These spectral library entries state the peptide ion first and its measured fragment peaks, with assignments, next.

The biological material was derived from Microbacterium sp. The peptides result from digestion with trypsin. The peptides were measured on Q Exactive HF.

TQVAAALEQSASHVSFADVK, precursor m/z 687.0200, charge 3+
pk 147.113 7 y1
pk 173.326 4
pk 185.129 4 AL internal
pk 195.076 17
pk 202.120 3 a2
pk 212.104 5 b2-H2O
pk 214.118 18 AAA internal
pk 230.113 100 b2
pk 242.149 6 VAA internal
pk 246.181 27 y2
pk 302.602 9
pk 313.186 4 VAAA internal
pk 327.201 7 AAAL internal
pk 329.181 21 b3
pk 361.207 5 y3
pk 400.217 5 b4
pk 579.306 4 y5
pk 666.347 15 y6
pk 902.486 6 y8
pk 989.509 11 y9
pk 1060.541 4 y10
pk 1147.566 12 y11
pk 1258.604 6 y12-NH3
pk 1404.680 13 y13
Est. probability: 99%